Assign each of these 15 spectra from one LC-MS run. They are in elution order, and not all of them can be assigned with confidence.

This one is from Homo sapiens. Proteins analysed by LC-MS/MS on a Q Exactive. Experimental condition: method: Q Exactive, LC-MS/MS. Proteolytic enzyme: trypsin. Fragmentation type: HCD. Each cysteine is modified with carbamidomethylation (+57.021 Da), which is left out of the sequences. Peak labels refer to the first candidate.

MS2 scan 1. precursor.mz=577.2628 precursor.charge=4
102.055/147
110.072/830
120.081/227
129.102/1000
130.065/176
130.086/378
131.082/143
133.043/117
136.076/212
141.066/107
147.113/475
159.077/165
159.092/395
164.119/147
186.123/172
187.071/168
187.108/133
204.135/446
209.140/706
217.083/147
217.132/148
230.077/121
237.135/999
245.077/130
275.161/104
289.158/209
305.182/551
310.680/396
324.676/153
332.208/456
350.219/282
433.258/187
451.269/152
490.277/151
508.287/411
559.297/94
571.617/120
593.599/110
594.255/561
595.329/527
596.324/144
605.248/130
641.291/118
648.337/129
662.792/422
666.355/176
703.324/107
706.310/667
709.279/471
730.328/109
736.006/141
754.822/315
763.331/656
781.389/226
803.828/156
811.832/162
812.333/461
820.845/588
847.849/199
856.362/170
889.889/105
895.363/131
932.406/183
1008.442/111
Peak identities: 129.10 y1-H2O, 237.14 b2, 110.07 immonium H, 209.14 a2, 706.31 y11 2+, 763.33 y12 2+, 820.85 y13 2+, 594.26 y5, 305.18 y3, 147.11 y1, 709.28 y6, 812.33 y13-NH3 2+, 332.21 b3-H2O, 204.14 y2, 662.79 y10 2+, 508.29 b5, 159.09 immonium W, 130.09 y1-NH3, 754.82 y12-NH3 2+, 350.22 b3, 781.39 b8, 289.16 b6-H2O 2+, 847.85 y14-NH3 2+, 433.26 b4-H2O, 666.36 b7, 186.12 y2-H2O, 856.36 y14 2+, 187.07 int. AD, 159.08 int. TG, 811.83 y13-H2O 2+, 324.68 b7-H2O 2+, 451.27 b4, 490.28 b5-H2O, 217.13 b4-H2O 2+, 102.06 immonium E, 131.08 int. TG-CO, 187.11 y2-NH3, 895.36 y7, 230.08 int. DN, 641.29 b12-NH3 2+, 133.04 immonium C(cam), 1008.44 y8, 141.07 int. TG-H2O
Suggested sequence: HVLTGSADNSCRLWDCETGK
Est. probability: 0.99
Taxon: Homo sapiens

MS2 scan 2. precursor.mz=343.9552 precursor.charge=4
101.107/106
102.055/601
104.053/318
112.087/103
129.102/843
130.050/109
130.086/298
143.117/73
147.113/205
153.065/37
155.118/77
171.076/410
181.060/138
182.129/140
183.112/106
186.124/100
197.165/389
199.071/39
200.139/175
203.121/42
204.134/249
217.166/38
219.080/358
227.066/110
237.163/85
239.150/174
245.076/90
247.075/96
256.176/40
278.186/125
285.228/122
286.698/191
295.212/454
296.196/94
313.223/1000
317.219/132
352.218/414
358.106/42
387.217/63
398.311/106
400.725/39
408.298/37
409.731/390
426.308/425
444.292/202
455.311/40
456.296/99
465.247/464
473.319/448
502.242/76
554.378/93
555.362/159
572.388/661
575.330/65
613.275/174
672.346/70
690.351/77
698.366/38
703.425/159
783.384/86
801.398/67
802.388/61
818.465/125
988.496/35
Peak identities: 313.22 b3, 129.10 y1-H2O, 572.39 y5, 102.06 immonium E, 465.25 y8-H2O 2+, 295.21 b3-H2O, 473.32 y4, 426.31 b4, 352.22 y6 2+, 409.73 y7 2+, 219.08 int. DM-CO, 104.05 immonium M, 130.09 y1-NH3, 204.13 y2, 147.11 y1, 286.70 y5 2+, 200.14 b2, 555.36 y5-NH3, 703.43 y6, 182.13 b2-H2O, 317.22 y3, 278.19 y5-NH3 2+, 285.23 a3, 227.07 int. ED-H2O, 183.11 b2-NH3, 101.11 a1, 398.31 a4, 112.09 immonium R-NH3, 186.12 y2-H2O, 456.30 y4-NH3, 247.08 int. DM, 296.20 b3-NH3, 245.08 int. ED, 237.16 y4 2+, 502.24 int. DMVR, 387.22 int. MVR, 256.18 int. VR, 455.31 y4-H2O, 400.73 y7-H2O 2+, 408.30 b4-H2O
Suggested sequence: KAILEDMVRLGK
Est. probability: 0.99

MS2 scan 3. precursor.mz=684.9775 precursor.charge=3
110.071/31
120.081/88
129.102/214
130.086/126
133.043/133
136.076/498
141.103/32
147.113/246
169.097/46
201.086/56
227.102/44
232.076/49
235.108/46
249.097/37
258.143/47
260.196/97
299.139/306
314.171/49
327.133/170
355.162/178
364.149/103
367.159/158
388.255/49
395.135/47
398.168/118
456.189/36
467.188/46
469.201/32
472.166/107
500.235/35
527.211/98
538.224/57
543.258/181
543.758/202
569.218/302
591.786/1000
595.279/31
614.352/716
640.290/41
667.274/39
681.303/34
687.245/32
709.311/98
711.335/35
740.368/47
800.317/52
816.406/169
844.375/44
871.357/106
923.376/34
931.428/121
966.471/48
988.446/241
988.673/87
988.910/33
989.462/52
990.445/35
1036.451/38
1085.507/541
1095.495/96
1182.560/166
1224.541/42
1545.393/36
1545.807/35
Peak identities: 591.79 y11 2+, 614.35 y5, 1085.51 y10, 136.08 immonium Y, 299.14 a2, 569.22 int. PPGN(deam)SD, 147.11 y1, 988.45 y9, 129.10 y1-H2O, 543.76 y10 2+ iso1, 543.26 y10 2+, 355.16 int. PEQ, 327.13 b2, 816.41 y7, 1182.56 y11, 367.16 int. PPGN(deam), 133.04 immonium C(cam), 130.09 y1-NH3, 931.43 y8, 398.17 b3, 472.17 int. PGN(deam)SD, 871.36 b7, 364.15 int. YAE, 527.21 b4, 260.20 y2, 201.09 int. AE, 800.32 b6, 314.17 int. AEL, 388.26 y3, 232.08 int. CA, 235.11 int. YA, 169.10 int. AP, 227.10 int. PE, 640.29 b5, 141.10 int. AP-CO
Suggested sequence: YYAELCAPPGN(deam)SDPEQLK
Est. probability: 0.99
Taxon: Homo sapiens

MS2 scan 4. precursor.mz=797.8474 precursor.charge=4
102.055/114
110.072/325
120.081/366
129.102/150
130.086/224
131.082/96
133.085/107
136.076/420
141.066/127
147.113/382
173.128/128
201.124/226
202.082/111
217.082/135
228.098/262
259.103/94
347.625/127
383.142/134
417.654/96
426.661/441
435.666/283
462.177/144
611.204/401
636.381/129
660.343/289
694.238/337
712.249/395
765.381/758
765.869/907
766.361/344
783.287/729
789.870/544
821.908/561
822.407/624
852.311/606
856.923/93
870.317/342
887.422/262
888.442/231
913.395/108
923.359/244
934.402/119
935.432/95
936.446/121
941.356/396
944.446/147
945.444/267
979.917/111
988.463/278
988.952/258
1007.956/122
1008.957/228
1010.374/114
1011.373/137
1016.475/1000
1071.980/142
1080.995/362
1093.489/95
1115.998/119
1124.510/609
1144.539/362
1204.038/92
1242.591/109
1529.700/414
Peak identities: 1016.48 y18 2+, 783.29 b7, 822.41 y14 2+ iso1, 1124.51 y20 2+, 852.31 b8-H2O, 821.91 y14 2+, 426.66 b8-H2O 2+, 136.08 immonium Y, 1529.70 y13, 611.20 b5, 941.36 b9, 712.25 b6, 147.11 y1, 120.08 immonium F, 1081.00 y19 2+, 870.32 b8, 694.24 b6-H2O, 110.07 immonium H, 435.67 b8 2+, 887.42 y15 2+, 923.36 b9-H2O, 130.09 y1-NH3, 129.10 y1-H2O, 944.45 y16 2+, 462.18 b9-H2O 2+, 1071.98 y19-H2O 2+, 1011.37 b10-NH3, 217.08 int. DT, 383.14 b7-H2O 2+, 636.38 y5, 347.63 b6-H2O 2+, 1007.96 y18-NH3 2+, 1116.00 y20-NH3 2+, 102.06 immonium E, 1010.37 b10-H2O, 202.08 int. SN, 1242.59 y10, 935.43 y16-H2O 2+, 259.10 int. GSN
Suggested sequence: HDNEDTASASEGSNMIGTEETNFDRGYIK
Est. probability: 0.99
Taxon: Homo sapiens

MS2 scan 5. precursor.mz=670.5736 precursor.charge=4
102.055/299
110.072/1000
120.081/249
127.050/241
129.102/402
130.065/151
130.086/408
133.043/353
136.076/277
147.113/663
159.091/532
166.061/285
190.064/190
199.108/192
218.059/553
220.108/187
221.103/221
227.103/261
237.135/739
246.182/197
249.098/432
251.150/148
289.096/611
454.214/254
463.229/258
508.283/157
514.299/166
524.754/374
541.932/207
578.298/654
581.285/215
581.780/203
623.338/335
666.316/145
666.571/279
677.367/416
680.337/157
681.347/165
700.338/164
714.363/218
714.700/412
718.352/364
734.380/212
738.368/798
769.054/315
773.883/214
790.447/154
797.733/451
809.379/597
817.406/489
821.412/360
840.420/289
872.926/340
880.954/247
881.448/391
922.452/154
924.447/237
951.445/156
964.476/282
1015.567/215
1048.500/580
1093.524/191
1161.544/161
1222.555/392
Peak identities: 110.07 immonium H, 147.11 y1, 289.10 b3, 1048.50 y9, 218.06 b2, 797.73 y21 3+, 714.70 y19 3+ iso1, 130.09 y1-NH3, 129.10 y1-H2O, 524.75 y9 2+, 821.41 y22 3+, 133.04 a1, 102.06 immonium E, 840.42 y23 3+, 666.57 p-NH3 4+ iso1, 136.08 immonium Y, 714.36 y19 3+, 246.18 y2, 190.06 a2, 951.45 y8, 666.32 p-NH3 4+
Suggested sequence: CGASYAQVMRTVGIHPTCSEEVVK
Est. probability: 0.90
Taxon: Homo sapiens

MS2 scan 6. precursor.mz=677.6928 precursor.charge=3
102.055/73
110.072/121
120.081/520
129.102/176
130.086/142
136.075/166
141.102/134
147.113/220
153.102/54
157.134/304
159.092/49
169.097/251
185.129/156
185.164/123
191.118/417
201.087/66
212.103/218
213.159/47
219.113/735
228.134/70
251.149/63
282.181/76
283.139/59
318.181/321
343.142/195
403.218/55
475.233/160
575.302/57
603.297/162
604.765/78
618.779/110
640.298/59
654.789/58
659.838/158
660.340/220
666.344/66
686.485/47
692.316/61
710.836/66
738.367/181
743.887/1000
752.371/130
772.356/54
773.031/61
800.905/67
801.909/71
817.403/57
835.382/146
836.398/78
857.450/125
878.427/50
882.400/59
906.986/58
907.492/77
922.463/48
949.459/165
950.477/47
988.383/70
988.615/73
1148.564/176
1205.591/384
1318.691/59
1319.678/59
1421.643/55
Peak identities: 743.89 y15 2+, 219.11 b2, 120.08 immonium F, 191.12 a2, 1205.59 y12, 318.18 b3, 157.13 int. AI-CO, 169.10 int. PA, 147.11 y1, 660.34 y13 2+ iso1, 212.10 int. NP, 129.10 y1-H2O, 1148.56 y11, 603.30 y12 2+, 659.84 y13 2+, 185.13 int. AI, 130.09 y1-NH3, 141.10 int. PA-CO, 752.37 y7, 857.45 y17 2+, 185.16 int. VL-CO, 907.49 y18 2+ iso1, 282.18 int. PAI, 102.06 immonium E, 228.13 int. LN, 800.91 y16 2+, 1318.69 y13, 283.14 int. NPA, 906.99 y18 2+, 922.46 y9, 213.16 int. VL
Suggested sequence: AFVLNPAIGPEGLSGSSRMK
Est. probability: 0.99
Taxon: Homo sapiens

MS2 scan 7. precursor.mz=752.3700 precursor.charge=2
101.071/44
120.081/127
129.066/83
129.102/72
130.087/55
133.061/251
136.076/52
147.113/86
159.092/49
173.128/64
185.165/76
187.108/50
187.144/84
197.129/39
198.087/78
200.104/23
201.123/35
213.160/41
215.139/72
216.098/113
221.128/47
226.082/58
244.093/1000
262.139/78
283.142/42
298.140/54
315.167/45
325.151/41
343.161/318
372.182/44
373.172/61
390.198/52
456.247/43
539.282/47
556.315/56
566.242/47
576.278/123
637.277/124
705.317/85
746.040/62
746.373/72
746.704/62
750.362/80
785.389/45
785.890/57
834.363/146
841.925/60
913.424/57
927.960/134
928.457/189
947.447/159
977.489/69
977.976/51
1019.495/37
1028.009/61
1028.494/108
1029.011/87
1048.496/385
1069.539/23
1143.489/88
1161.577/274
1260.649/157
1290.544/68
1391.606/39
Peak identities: 244.09 b2, 1048.50 y8, 343.16 b3, 1161.58 y9, 928.46 b8, 947.45 y7, 1260.65 y10, 834.36 y6, 576.28 y4, 216.10 a2, 147.11 y1, 705.32 y5, 187.14 int. LT-CO, 262.14 y2, 185.17 int. VL-CO, 129.10 y1-H2O, 215.14 int. LT, 373.17 y3-NH3, 226.08 b2-H2O, 130.09 y1-NH3, 390.20 y3, 159.09 immonium W, 539.28 b5-H2O, 315.17 a3, 101.07 immonium Q, 456.25 b4, 213.16 int. VL, 325.15 b3-H2O, 197.13 int. LT-H2O
Suggested sequence: N(deam)QVLTLEEWQDK
Est. probability: 0.80
Next best: NQ(deam)VLTLEEWQDK (0.20)
Taxon: Homo sapiens

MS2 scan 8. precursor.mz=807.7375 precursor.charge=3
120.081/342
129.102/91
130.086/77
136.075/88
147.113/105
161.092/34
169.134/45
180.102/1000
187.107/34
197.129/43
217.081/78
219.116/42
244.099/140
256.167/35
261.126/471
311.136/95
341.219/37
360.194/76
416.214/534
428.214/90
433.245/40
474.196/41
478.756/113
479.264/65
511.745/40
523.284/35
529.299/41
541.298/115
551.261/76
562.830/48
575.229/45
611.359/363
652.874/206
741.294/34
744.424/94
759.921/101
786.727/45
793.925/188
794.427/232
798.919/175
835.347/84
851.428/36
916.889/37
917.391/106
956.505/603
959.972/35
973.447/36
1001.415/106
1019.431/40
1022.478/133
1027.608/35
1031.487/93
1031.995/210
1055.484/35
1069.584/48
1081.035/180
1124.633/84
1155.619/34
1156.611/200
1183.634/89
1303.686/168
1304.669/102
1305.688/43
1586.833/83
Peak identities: 956.51 y9, 416.21 y4, 261.13 b2, 120.08 immonium F, 794.43 y15 2+ iso1, 1032.00 y20 2+ iso1, 1156.61 y11, 793.93 y15 2+, 1081.04 y21 2+, 1303.69 y12, 541.30 b6-CH4SO, 478.76 y9 2+, 1001.42 b10-H2O, 147.11 y1, 744.42 y7, 1031.49 y20 2+, 129.10 y1-H2O, 428.21 int. PDSK, 835.35 b8, 1586.83 y15, 217.08 int. TD, 130.09 y1-NH3, 360.19 b3, 1069.58 y10, 197.13 b2-CH4SO, 529.30 y5, 1019.43 b10, 851.43 y16 2+, 187.11 int. SV
Suggested sequence: IM(ox)VGSTDDPSVFSLPDSKLPGDK
Est. probability: 0.99
Taxon: Homo sapiens

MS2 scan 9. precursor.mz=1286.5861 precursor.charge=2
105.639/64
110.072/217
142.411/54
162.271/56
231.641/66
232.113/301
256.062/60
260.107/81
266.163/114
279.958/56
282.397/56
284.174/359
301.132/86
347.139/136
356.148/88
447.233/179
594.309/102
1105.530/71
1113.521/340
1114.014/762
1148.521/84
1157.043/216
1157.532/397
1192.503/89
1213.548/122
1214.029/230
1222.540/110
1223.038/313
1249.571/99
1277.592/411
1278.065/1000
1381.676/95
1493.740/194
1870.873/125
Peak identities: 1278.07 p-NH3 2+, 1114.01 y17 2+ iso1, 1277.59 p-H2O 2+, 284.17 y2, 1113.52 y17 2+, 232.11 a2, 110.07 immonium H, 1157.04 y18 2+, 1493.74 y11, 447.23 y3, 347.14 b3, 1870.87 y14, 1213.55 b19 2+, 266.16 y2-H2O, 594.31 y4, 1192.50 b10, 356.15 int. PEE, 301.13 int. YH, 1148.52 y18-NH3 2+, 260.11 b2
Suggested sequence: CVSPEEFTEIMNQREQFYHK
Est. probability: 0.90
Taxon: Homo sapiens

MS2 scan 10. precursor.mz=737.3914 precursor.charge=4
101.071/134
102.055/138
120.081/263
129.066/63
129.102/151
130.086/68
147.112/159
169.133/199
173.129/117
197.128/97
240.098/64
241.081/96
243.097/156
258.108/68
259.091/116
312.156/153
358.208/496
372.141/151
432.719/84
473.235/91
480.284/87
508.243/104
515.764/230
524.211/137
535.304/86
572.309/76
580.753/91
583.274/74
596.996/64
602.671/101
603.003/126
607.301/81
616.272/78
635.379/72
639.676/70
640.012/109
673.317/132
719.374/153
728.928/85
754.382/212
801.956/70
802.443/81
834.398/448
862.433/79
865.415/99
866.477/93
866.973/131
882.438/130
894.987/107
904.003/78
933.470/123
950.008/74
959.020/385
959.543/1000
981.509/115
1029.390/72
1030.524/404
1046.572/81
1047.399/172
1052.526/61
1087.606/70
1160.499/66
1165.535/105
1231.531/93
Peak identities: 358.21 y3, 834.40 y7, 1030.52 y9, 959.02 b17 2+, 120.08 immonium F, 515.76 y9 2+, 147.11 y1, 312.16 int. PVD, 719.37 y6, 129.10 y1-H2O, 102.06 immonium E, 101.07 immonium Q, 673.32 int. PVDFVD, 866.97 b15 2+ iso1, 933.47 y8, 640.01 b17 3+ iso1, 894.99 b16 2+, 866.48 b15 2+, 473.24 y4, 572.31 y5, 950.01 b17-H2O 2+, 639.68 b17 3+, 801.96 b14 2+, 130.09 y1-NH3, 597.00 b16 3+
Suggested sequence: IIRDKGTMLGKIEFEGQPVDFVDPNK
Est. probability: 0.90
Taxon: Homo sapiens

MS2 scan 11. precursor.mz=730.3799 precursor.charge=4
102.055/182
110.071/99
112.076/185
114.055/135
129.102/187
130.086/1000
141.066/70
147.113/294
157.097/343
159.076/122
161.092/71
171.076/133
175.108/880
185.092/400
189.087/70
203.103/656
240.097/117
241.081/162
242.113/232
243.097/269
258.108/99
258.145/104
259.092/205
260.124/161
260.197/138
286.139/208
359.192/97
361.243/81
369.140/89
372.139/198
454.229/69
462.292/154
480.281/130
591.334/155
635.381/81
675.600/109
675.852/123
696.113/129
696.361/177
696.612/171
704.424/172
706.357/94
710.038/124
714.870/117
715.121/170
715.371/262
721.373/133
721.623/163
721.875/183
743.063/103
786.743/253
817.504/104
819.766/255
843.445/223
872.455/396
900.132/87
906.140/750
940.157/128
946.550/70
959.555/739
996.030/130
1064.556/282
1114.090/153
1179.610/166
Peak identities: 130.09 y1-NH3, 175.11 a2, 906.14 y23 3+, 203.10 b2, 185.09 b2-H2O, 872.46 y22 3+, 147.11 y1, 1064.56 y17 2+, 819.77 y20 3+, 786.74 y19 3+, 242.11 int. TSA-H2O, 843.45 y21 3+, 286.14 b3-H2O, 259.09 int. EE, 129.10 y1-H2O, 102.06 immonium E, 704.42 y6, 1179.61 y19 2+, 241.08 int. EE-H2O, 260.12 int. TSA, 591.33 y5, 462.29 y4, 1114.09 y18 2+, 260.20 y2, 171.08 int. TS-H2O, 996.03 y16 2+, 710.04 y17 3+, 159.08 int. SA, 258.15 int. SAV, 817.50 y7, 743.06 y18 3+, 110.07 immonium H, 359.19 int. KTE, 361.24 y3, 161.09 int. TS-CO, 189.09 int. TS, 946.55 y8, 141.07 int. SA-H2O
Suggested sequence: TTTSAVMVHCLRQKTEEELLETTLK
Est. probability: 0.99
Taxon: Homo sapiens

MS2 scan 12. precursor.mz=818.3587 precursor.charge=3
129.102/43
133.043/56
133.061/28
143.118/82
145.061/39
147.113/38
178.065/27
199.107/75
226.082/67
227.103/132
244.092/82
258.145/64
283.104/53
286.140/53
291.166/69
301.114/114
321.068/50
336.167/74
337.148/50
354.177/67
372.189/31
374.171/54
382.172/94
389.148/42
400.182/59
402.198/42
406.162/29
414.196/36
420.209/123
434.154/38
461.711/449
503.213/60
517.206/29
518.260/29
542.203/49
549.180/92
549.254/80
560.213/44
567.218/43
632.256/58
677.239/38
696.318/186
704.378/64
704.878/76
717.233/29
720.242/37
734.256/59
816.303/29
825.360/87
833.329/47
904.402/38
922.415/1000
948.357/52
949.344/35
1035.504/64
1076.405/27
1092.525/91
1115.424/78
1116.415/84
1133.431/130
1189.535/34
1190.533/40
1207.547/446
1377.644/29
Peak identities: 922.42 y8, 461.71 y8 2+, 1207.55 y11, 696.32 y6, 227.10 int. PE, 1133.43 b10, 420.21 y4, 301.11 b3, 382.17 b4-H2O, 549.18 int. CCLD, 1092.53 y10, 825.36 y7, 1116.42 b10-NH3, 244.09 b2, 549.25 y5, 1115.42 b10-H2O, 199.11 int. PE-CO, 291.17 y3, 226.08 b2-H2O, 1035.50 y9, 503.21 int. PEFE, 400.18 b4, 632.26 int. PEFEE, 133.04 immonium C(cam), 374.17 int. PEF, 283.10 b3-H2O, 286.14 int. GIN(deam), 948.36 b8, 321.07 int. CC, 542.20 b5-H2O, 833.33 b7, 560.21 b5, 129.10 y1-H2O, 389.15 int. CLD, 402.20 y4-H2O, 1190.53 y11-NH3, 145.06 int. GS, 434.15 int. CCL, 904.40 y8-H2O, 147.11 y1, 720.24 b6, 414.20 int. LDQG, 1189.54 y11-H2O, 372.19 a4, 406.16 int. EFE, 816.30 b7-NH3, 517.21 int. CLDQ, 1377.64 y13, 1076.41 b9
Suggested sequence: ENGVCCLDQGIN(deam)GLPEFEEGSK
Est. probability: 0.99
Taxon: Homo sapiens

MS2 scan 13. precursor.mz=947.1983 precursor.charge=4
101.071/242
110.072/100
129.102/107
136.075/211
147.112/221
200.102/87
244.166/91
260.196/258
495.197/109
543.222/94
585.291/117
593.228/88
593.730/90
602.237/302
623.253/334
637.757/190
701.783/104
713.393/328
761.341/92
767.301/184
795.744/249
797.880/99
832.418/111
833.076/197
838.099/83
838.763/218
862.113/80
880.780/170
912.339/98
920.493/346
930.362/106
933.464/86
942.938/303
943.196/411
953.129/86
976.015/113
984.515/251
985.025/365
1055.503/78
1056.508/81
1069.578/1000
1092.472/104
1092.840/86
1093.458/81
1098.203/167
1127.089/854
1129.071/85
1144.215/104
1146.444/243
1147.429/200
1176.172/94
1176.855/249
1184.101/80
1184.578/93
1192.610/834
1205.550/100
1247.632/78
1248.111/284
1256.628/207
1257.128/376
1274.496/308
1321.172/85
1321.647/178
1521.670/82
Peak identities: 1069.58 y18 2+, 1127.09 y19 2+, 1192.61 y20 2+, 943.20 p-NH3 4+ iso1, 1257.13 y21 2+ iso1, 985.03 y16 2+ iso1, 920.49 y15 2+, 623.25 b5, 713.39 y18 3+, 1274.50 b12, 942.94 p-NH3 4+, 602.24 b11 2+, 1248.11 y21-NH3 2+, 260.20 y2, 984.52 y16 2+, 1146.44 b10, 101.07 immonium Q, 147.11 y1, 136.08 immonium Y, 1256.63 y21 2+, 637.76 b12 2+, 767.30 b7, 880.78 y23 3+, 976.02 y16-NH3 2+, 495.20 b4, 129.10 y1-H2O, 930.36 b8, 701.78 b13 2+, 110.07 immonium H, 593.73 b11-NH3 2+, 593.23 b11-H2O 2+, 200.10 int. AQ, 838.10 y21 3+, 1184.10 y20-NH3 2+, 1247.63 y21-H2O 2+
Suggested sequence: DNQHQGSYSEGAQMN(deam)GIQPEEIGRLREEIEELK
Est. probability: 0.90
Taxon: Homo sapiens

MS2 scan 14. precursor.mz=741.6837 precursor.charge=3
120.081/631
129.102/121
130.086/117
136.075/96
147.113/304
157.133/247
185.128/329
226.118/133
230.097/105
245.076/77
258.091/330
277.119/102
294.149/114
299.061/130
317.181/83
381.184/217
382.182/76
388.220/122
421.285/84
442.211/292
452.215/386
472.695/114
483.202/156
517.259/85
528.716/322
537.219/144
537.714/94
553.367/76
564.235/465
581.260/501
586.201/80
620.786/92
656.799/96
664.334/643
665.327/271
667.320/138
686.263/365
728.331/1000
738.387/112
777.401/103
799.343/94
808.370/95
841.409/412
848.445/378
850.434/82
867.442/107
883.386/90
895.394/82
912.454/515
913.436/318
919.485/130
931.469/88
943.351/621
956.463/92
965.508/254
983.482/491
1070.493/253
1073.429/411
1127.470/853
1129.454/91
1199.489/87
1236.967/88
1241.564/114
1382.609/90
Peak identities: 728.33 y6, 1127.47 b10, 664.33 y6-CH4SO, 120.08 immonium F, 912.45 y8, 581.26 y5, 983.48 y9, 564.24 y5-NH3, 841.41 y7, 452.22 y4, 848.45 y8-CH4SO, 686.26 int. PQSEED, 258.09 int. PC, 185.13 b2, 147.11 y1, 442.21 b4, 157.13 a2, 381.18 y3, 483.20 int. PCPQ, 667.32 b6, 226.12 int. PQ, 919.49 y9-CH4SO, 388.22 y4-CH4SO, 129.10 y1-H2O, 130.09 y1-NH3, 294.15 y2, 230.10 int. PC-CO, 277.12 y2-NH3, 1382.61 b13, 883.39 b8, 517.26 y5-CH4SO, 317.18 y3-CH4SO, 245.08 int. ED
Suggested sequence: LAPCPQSEEDLAALFEASM(ox)K
Est. probability: 0.99
Taxon: Homo sapiens

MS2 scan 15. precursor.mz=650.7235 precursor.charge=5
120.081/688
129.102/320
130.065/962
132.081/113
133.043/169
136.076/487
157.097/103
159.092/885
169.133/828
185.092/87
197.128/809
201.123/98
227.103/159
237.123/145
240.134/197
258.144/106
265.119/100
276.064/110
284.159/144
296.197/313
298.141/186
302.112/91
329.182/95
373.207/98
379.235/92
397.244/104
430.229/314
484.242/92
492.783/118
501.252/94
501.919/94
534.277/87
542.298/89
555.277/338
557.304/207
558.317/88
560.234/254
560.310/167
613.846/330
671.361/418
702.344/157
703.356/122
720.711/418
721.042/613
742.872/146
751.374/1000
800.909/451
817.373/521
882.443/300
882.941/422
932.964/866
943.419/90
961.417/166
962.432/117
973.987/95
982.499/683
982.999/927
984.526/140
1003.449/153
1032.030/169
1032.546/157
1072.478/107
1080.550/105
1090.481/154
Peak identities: 751.37 y13 2+, 983.00 y17 2+ iso1, 159.09 immonium W, 932.96 y16 2+, 169.13 int. PV-CO, 197.13 int. PV, 120.08 immonium F, 982.50 y17 2+, 721.04 y19 3+ iso1, 817.37 b7, 136.08 immonium Y, 800.91 y14 2+, 882.94 y15 2+ iso1, 720.71 y19 3+, 671.36 y12 2+, 555.28 b5, 613.85 y11 2+, 129.10 y1-H2O, 430.23 y4, 296.20 int. PVV, 882.44 y15 2+, 560.23 int. PEAFD, 557.30 y10 2+, 240.13 b2-H2O, 298.14 int. PEA, 1032.03 y18 2+, 133.04 immonium C(cam), 560.31 int. PVVTY, 227.10 int. EP, 702.34 b6, 1090.48 b9, 1003.45 b8, 237.12 int. TY-CO, 284.16 int. SPV, 492.78 y9 2+, 276.06 int. CD, 1072.48 b9-H2O, 258.14 b2, 1080.55 y19 2+, 397.24 int. PVVT, 157.10 int. SP-CO, 265.12 int. TY, 201.12 int. VT, 373.21 y3, 973.99 y17-NH3 2+, 501.25 y13 3+, 484.24 b4, 302.11 int. DW, 185.09 int. SP, 534.28 y14 3+
Suggested sequence: KEPEAFDWSPVVTYVCDLEGNRVKGPEK
Est. probability: 0.99
Taxon: Homo sapiens